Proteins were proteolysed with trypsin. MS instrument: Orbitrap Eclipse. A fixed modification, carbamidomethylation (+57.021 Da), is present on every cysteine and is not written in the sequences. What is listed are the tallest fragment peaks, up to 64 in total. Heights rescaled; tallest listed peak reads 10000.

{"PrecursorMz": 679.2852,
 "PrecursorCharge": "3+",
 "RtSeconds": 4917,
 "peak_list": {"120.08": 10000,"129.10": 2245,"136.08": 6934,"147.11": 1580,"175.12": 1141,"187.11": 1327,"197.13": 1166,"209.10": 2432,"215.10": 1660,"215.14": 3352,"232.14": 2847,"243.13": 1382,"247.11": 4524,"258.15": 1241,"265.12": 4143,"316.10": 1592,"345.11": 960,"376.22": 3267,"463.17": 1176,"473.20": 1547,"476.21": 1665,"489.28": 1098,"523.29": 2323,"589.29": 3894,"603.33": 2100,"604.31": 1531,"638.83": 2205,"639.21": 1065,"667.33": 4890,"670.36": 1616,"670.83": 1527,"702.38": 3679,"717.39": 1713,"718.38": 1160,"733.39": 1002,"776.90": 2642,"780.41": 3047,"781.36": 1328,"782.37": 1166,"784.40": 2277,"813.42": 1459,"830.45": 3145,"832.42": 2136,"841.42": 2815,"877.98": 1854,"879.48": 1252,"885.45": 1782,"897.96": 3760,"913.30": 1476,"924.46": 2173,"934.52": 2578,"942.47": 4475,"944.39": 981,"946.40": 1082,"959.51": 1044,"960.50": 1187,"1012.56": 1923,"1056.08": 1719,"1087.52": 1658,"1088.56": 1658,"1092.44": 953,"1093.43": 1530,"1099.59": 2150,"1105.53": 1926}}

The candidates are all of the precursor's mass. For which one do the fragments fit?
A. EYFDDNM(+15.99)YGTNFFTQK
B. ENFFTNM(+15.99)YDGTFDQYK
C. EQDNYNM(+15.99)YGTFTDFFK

Candidate A, EYFDDNM(+15.99)YGTNFFTQK.

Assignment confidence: 0.99
Peak labels: {"Imm-F": 120.08, "y1-H2O": 129.10, "Imm-Y": 136.08, "y1": 147.11, "y2-NH3": 258.15, "a2": 265.12, "int DDN": 345.11, "y3": 376.22, "y4": 523.29, "y5": 670.36, "y6": 784.40, "y7": 885.45, "b7-H2O": 913.30, "y8-H2O": 924.46, "y8": 942.47, "y9-H2O": 1087.52, "y9": 1105.53}